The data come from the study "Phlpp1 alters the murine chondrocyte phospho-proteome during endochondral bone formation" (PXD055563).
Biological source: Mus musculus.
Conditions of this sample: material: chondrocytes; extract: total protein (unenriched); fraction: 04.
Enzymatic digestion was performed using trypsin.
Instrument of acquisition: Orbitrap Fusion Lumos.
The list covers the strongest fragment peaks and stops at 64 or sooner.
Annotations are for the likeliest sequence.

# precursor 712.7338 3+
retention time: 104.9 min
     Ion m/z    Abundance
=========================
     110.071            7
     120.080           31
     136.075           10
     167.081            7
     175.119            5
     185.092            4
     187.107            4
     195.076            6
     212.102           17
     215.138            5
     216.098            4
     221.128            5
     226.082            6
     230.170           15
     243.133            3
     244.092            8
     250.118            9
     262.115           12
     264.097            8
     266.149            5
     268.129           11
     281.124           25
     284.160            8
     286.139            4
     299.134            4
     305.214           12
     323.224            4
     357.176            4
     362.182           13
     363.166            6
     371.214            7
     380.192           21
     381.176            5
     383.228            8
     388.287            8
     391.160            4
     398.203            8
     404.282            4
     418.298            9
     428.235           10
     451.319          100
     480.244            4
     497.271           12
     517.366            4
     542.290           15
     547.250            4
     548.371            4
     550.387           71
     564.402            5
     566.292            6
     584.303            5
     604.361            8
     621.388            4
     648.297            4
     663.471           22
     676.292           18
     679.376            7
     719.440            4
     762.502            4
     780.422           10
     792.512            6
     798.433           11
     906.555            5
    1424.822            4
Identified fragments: 451.319 = y1; 550.387 = y2; 120.080 = immonium F; 281.124 = b3-H2O; 663.471 = y3; 380.192 = b4-H2O; 676.292 = PSTFNE internal; 212.102 = b2; 305.214 = whole tag; 497.271 = b5; 268.129 = TPS-H2O internal; 798.433 = b8; 780.422 = b8-H2O; 244.092 = NE internal; 398.203 = b4; 383.228 = PSVV internal; 284.160 = PSV internal; 167.081 = PS-H2O internal; 679.376 = b7-H2O; 195.076 = b2-NH3; 363.166 = TFN internal; 566.292 = b6-H2O; 226.082 = NE-H2O internal; 792.512 = y4; 906.555 = y5; 215.138 = LT internal; 266.149 = PSV-H2O internal; 381.176 = b4-NH3; 584.303 = b6; 216.098 = NE-CO internal; 299.134 = b3; 185.092 = PS internal; 480.244 = b5-NH3; 391.160 = FNE internal; 187.107 = SV internal; 547.250 = PSTFN internal; 357.176 = NEL internal; 286.139 = TPS internal; 243.133 = EL internal
Call: NPSVVSLTPSTFNELVK[TMTpro] (confident)
PTMs: a TMTpro tag on K17 | Chemical formula: C90[13C]7H159N21[15N]2O30 | Mass error: -0.1 ppm | Share of listed intensity explained: 74% | Backbone bonds with an ion: 11 of 16 | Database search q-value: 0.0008 | Species: Mus musculus | Observed mass: 2135.180 Da | Residues whose order the peaks leave open: N1-P2, L7-T8, P9-F12